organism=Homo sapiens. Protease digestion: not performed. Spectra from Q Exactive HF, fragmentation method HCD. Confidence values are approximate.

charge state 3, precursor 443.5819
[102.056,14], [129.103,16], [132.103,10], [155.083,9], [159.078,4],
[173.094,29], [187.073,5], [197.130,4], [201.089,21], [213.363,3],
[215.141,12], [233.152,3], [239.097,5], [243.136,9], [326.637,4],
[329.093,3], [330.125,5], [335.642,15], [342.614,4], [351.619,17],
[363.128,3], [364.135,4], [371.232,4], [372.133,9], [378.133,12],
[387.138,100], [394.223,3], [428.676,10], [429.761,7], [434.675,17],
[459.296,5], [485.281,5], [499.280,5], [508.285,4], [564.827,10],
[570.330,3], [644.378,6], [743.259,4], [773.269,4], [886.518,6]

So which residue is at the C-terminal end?
Leucine or isoleucine [L/I].

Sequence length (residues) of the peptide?
Length: 11 residues.

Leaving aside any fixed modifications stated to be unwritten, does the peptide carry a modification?
Nope.

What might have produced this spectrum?
  AELENKNREIL (99%)

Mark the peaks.
a2 173.09, b2 201.09, imm(E) 102.06, y1 132.10, y9^2+ 564.83, y5 644.38, y7 886.52, int(LENK) 485.28, y8-H2O^2+ 499.28, y8^2+ 508.29

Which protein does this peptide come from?
Dystrobrevin alpha (DTNA, Q9Y4J8), residues 477 to 487 (not unique: other genes encoding it, 1).